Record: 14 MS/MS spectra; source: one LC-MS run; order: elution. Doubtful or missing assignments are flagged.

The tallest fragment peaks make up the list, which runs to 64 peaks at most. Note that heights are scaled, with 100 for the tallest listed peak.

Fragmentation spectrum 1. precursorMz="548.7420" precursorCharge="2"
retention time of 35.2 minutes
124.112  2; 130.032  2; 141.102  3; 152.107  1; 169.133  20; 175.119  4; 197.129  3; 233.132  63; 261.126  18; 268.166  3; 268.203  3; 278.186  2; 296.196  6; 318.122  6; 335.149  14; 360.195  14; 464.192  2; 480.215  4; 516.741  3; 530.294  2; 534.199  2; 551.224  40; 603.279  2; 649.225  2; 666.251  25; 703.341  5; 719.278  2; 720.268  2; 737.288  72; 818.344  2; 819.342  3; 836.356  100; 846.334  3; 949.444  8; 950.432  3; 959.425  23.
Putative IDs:
* M(ox)IVADSEC(cam)R (99%)
Marked peaks: 175.12 y1, 335.15 y2, 464.19 y3, 551.22 y4, 666.25 y5, 737.29 y6, 836.36 y7, 949.44 y8, 261.13 b2, 360.20 b3, 318.12 y2-NH3, 534.20 y4-NH3, 649.23 y5-NH3, 719.28 y6-H2O, 720.27 y6-NH3, 818.34 y7-H2O, 197.13 b2-CH4SO, 296.20 b3-CH4SO, 233.13 a2, 516.74 parent-CH4SO 2+

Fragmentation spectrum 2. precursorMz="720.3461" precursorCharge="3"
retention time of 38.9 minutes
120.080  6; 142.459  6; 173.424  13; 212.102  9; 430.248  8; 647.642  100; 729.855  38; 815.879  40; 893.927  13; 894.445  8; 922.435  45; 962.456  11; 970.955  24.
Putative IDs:
* FAPGGVGDSGPGEEQRESRAR (90%)
Marked peaks: 729.86 y13 2+, 815.88 y15 2+, 893.93 y17 2+, 922.44 y18 2+, 970.96 y19 2+, 647.64 y19 3+, 962.46 y19-NH3 2+, 212.10 internal-PGG, 120.08 F immonium

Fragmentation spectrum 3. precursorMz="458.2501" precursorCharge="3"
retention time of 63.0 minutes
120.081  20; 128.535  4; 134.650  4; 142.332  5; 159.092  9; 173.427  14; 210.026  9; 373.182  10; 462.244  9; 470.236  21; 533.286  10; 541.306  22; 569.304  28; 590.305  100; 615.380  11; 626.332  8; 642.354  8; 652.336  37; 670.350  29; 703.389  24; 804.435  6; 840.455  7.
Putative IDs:
* SREPVTLGAWTR (99%)
Marked peaks: 462.24 y3, 533.29 y4, 590.31 y5, 703.39 y6, 804.44 y7, 373.18 b3, 470.24 b4, 569.30 b5, 670.35 b6, 840.46 b8, 652.34 b6-H2O, 541.31 a5, 642.35 a6, 159.09 W immonium

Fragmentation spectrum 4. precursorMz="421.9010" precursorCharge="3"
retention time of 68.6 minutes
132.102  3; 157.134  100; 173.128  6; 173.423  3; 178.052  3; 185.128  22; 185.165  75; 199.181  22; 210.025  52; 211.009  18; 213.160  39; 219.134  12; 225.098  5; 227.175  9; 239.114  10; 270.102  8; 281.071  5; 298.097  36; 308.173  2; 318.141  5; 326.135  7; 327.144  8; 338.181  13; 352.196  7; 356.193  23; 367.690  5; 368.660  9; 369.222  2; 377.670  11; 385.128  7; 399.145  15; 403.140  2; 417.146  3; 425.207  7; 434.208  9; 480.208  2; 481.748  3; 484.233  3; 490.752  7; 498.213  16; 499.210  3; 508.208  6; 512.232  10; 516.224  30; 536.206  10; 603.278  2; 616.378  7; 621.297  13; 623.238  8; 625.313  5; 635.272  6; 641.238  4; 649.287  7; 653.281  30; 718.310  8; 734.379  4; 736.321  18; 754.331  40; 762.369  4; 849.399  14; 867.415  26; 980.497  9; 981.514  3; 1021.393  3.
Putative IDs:
* VALLIGNMNYR (90%)
Marked peaks: 338.18 y2, 754.33 y6, 377.67 y6 2+, 867.42 y7, 434.21 y7 2+, 980.50 y8, 490.75 y8 2+

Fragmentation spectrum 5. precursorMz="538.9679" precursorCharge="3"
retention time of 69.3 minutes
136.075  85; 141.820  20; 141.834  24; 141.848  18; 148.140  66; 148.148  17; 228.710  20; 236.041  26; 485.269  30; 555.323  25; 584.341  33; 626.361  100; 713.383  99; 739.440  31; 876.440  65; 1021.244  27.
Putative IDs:
* KPSTAVEYLAAHLSK (90%)
Marked peaks: 555.32 y5, 626.36 y6, 739.44 y7, 485.27 b5, 584.34 b6, 713.38 b7, 876.44 b8, 136.08 Y immonium

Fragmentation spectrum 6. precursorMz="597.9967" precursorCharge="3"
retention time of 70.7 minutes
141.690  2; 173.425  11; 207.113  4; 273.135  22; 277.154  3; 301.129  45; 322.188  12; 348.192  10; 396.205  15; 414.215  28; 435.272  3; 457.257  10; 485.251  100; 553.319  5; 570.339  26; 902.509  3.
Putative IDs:
* VNRDPIKAMTLGVSYK (60%)
Marked peaks: 277.15 y5 2+, 485.25 b4, 348.19 b6 2+

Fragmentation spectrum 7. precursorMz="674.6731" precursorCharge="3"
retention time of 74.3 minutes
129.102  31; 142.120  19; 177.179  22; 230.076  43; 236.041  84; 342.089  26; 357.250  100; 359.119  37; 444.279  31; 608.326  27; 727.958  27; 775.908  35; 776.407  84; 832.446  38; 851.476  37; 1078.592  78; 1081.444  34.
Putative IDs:
* DNEISTFHNLGNVHSPLK (90%)
Marked peaks: 357.25 y3, 444.28 y4, 851.48 y8, 1078.59 y10, 608.33 y11 2+, 775.91 y14 2+, 832.45 y15 2+, 230.08 b2, 359.12 b3, 129.10 y1-H2O, 342.09 b3-NH3

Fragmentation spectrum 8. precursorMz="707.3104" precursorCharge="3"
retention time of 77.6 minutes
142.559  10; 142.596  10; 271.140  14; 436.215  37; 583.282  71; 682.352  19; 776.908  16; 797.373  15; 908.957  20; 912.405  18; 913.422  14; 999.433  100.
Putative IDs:
* NGVGTSSSMGSGVSDDVFSSSR (90%)
Marked peaks: 436.22 y4, 583.28 y5, 682.35 y6, 797.37 y7, 912.41 y8, 999.43 y9, 271.14 b3

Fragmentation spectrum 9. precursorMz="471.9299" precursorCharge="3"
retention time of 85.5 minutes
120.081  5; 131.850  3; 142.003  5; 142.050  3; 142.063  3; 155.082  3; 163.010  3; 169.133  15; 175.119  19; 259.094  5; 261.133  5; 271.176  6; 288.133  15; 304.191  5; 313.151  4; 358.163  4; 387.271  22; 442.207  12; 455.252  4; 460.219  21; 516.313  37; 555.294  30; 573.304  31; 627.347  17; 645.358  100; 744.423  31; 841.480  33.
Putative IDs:
* GPSAFIPVEEVLR (99%)
Marked peaks: 175.12 y1, 387.27 y3, 516.31 y4, 645.36 y5, 744.42 y6, 841.48 y7, 155.08 b2, 313.15 b4, 460.22 b5, 573.30 b6, 271.18 y2-NH3, 627.35 y5-H2O, 442.21 b5-H2O, 555.29 b6-H2O, 259.09 internal-EE, 358.16 internal-VEE, 120.08 F immonium

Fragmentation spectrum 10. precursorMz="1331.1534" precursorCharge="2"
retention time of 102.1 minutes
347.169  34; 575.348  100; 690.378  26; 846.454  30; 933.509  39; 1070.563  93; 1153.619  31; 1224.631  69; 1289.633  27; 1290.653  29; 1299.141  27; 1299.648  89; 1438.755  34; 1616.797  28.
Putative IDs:
* FQAAYSLTYNTIAM(ox)HSGVDTSVLR (90%)
Marked peaks: 575.35 y5, 690.38 y6, 846.45 y8, 933.51 y9, 1070.56 y10, 1616.80 y15, 347.17 b3, 1224.63 y12-CH4SO, 1438.76 y14-CH4SO, 1299.14 parent-CH4SO 2+

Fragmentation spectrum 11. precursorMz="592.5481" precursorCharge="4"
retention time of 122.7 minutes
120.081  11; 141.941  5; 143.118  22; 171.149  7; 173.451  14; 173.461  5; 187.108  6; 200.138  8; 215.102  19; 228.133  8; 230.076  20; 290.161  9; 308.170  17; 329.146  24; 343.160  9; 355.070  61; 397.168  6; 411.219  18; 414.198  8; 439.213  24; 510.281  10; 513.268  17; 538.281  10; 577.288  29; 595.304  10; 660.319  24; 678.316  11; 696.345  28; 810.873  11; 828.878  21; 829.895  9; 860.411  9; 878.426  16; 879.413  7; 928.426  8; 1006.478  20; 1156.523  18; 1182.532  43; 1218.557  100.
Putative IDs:
* VDNLAVVMGLHPDYFTSFWR (99%)
Marked peaks: 595.30 y4, 696.35 y5, 1006.48 y7, 1218.56 y9, 678.32 y10 2+, 828.88 y13 2+, 878.43 y14 2+, 215.10 b2, 329.15 b3, 513.27 b5, 577.29 y4-H2O, 187.11 a2, 200.14 internal-NL-CO, 228.13 internal-NL, 230.08 internal-DN, 308.17 internal-GLH, 343.16 internal-DNL, 414.20 internal-DNLA, 439.21 internal-MGLH, 120.08 F immonium

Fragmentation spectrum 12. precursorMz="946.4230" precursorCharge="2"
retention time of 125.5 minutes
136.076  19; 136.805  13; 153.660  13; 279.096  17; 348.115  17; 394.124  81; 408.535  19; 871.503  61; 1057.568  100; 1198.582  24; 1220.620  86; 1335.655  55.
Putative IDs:
* YDDYDYGEVNQLLER (85%)
* YDDYDYGEINQLLDR (5%)
More than one peptide fits the precursor and some of the fragments.
Marked peaks, taking the likeliest candidate: 871.50 y7, 1057.57 y9, 1220.62 y10, 1335.66 y11, 279.10 b2, 394.12 b3, 136.08 Y immonium

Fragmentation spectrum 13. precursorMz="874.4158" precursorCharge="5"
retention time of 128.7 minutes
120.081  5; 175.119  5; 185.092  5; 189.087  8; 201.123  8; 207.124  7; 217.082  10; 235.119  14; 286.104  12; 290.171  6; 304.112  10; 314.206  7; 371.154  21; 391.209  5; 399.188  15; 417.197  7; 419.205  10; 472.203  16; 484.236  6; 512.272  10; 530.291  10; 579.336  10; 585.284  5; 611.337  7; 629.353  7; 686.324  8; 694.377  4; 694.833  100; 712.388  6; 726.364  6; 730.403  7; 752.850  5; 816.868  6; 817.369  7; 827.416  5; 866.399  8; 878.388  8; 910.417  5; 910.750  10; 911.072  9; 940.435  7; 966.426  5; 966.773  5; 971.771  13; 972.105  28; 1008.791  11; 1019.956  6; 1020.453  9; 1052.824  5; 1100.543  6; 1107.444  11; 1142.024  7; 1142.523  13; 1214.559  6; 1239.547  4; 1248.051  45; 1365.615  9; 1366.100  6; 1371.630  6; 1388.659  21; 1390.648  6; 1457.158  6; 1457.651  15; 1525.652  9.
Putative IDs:
* SESLLVTPSADILEPSPHPDMLC(cam)FVEDPTFGYEDFTRR (90%)
Marked peaks: 175.12 y1, 579.34 y4, 290.17 y4 2+, 694.38 y5, 1388.66 y11, 694.83 y11 2+, 816.87 y13 2+, 866.40 y14 2+, 1019.96 y16 2+, 1142.02 y18 2+, 1248.05 y20 2+, 910.42 y22 3+, 1457.16 y24 2+, 971.77 y24 3+, 217.08 b2, 304.11 b3, 417.20 b4, 530.29 b5, 629.35 b6, 730.40 b7, 1100.54 b11, 1371.63 y11-NH3, 686.32 y11-NH3 2+, 1239.55 y20-NH3 2+, 286.10 b3-H2O, 399.19 b4-H2O, 512.27 b5-H2O, 611.34 b6-H2O, 712.39 b7-H2O, 189.09 a2, 185.09 internal-PS, 201.12 internal-SL, 207.12 internal-PH-CO, 235.12 internal-PH, 314.21 internal-SLL, 371.15 internal-PSAD, 419.21 internal-PSPH, 484.24 internal-PSADI, 120.08 F immonium, 817.37 y13 2+ iso1, 910.75 y22 3+ iso1, 972.11 y24 3+ iso1, 1020.45 y16 2+ iso1, 1142.52 y18 2+ iso1, 1457.65 y24 2+ iso1

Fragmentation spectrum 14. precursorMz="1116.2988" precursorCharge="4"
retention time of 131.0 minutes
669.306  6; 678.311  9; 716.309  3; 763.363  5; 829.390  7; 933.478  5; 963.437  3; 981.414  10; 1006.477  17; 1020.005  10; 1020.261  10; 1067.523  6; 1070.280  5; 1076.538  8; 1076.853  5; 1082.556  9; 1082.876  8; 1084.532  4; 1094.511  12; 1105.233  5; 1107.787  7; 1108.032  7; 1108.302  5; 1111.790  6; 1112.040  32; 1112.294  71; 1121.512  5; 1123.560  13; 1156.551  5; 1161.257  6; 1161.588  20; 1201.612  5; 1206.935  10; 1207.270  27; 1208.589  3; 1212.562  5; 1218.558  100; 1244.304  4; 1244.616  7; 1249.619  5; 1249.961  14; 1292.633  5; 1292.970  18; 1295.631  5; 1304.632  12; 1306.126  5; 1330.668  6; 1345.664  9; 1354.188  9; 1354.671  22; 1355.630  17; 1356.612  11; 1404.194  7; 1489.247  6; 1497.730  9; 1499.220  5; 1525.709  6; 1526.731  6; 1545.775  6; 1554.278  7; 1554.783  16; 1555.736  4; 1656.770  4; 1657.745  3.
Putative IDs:
* EGAESLEQHLGLEALMSSGRVDNLAVVMGLHPDYFTSFWR (90%)
Marked peaks: 1006.48 y7, 1121.51 y8, 1218.56 y9, 1355.63 y10, 678.31 y10 2+, 1525.71 y12, 763.36 y12 2+, 1656.77 y13, 1020.01 y17 2+, 1123.56 y30 3+, 1161.26 y31 3+, 1206.94 y32 3+, 1249.62 y33 3+, 1292.63 y34 3+, 716.31 b7, 981.41 b9, 1094.51 b10, 1212.56 b23 2+, 1304.63 b25 2+, 1354.19 b26 2+, 1497.73 b29 2+, 1554.28 b30 2+, 1207.27 b34 3+, 669.31 y10-H2O 2+, 1526.73 y27-NH3 2+, 1295.63 b25-H2O 2+, 1345.66 b26-NH3 2+, 1489.25 b29-NH3 2+, 1545.78 b30-NH3 2+, 1111.79 parent-H2O 4+, 1112.04 parent-NH3 4+, 1112.29 parent-NH3 4+ iso1, 1161.59 y31 3+ iso1, 1249.96 y33 3+ iso1, 1292.97 y34 3+ iso1, 1554.78 b30 2+ iso1

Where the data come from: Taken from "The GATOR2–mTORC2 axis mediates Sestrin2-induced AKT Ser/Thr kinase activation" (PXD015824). The sample under study is from Homo sapiens. Sample conditions: strain: HepG2; material: cell lysate; extract: anti-Flag pull-down; time: 24 h after adenovirus. The digesting enzyme was trypsin. The measurements used Orbitrap Fusion as the mass spectrometer and HCD for fragmentation.